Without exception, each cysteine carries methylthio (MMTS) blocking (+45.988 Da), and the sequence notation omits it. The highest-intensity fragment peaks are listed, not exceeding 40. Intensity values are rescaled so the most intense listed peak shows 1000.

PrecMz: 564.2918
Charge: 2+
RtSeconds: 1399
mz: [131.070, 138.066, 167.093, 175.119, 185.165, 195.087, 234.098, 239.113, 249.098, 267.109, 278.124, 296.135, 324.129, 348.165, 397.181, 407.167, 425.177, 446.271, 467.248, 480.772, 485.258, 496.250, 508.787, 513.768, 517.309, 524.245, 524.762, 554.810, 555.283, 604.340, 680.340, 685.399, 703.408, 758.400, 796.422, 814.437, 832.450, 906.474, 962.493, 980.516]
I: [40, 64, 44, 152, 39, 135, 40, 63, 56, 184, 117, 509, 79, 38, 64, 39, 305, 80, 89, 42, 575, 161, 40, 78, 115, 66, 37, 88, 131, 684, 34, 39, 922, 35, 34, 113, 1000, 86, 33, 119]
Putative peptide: TGHEVSAGTIR 0.99
Calculated monoisotopic mass: 1126.5731 Da; Bonds covered: 8 of 10; Protein: Peptidase C14 caspase domain-containing protein (AXG93_237s1000, A0A176VKF0); Residues: 199-209; Species: Marchantia polymorpha; Measured neutral mass: 1126.569 Da; Residues the ladder does not order: G8-I10
Explained peaks:
mz,ion
832.450,y8+
703.408,y7+
604.340,y6+
485.258,y9++
296.135,b3+
425.177,b4+
267.109,internal HE
496.250,a5+
175.119,y1+
195.087,internal GH
555.283,p-H2O++
278.124,b3-H2O+
517.309,y5+
814.437,y8-H2O+
446.271,y4+
324.129,internal GHE
513.768,y10++
524.245,b5+
397.181,a4+
239.113,internal HE-CO
249.098,internal HE-H2O
167.093,internal GH-CO
685.399,y7-H2O+
407.167,b4-H2O+

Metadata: The origin of the sample is Marchantia polymorpha. Protein digestion was performed with trypsin. Mass spectrometer Orbitrap Exploris 480, fragmentation HCD.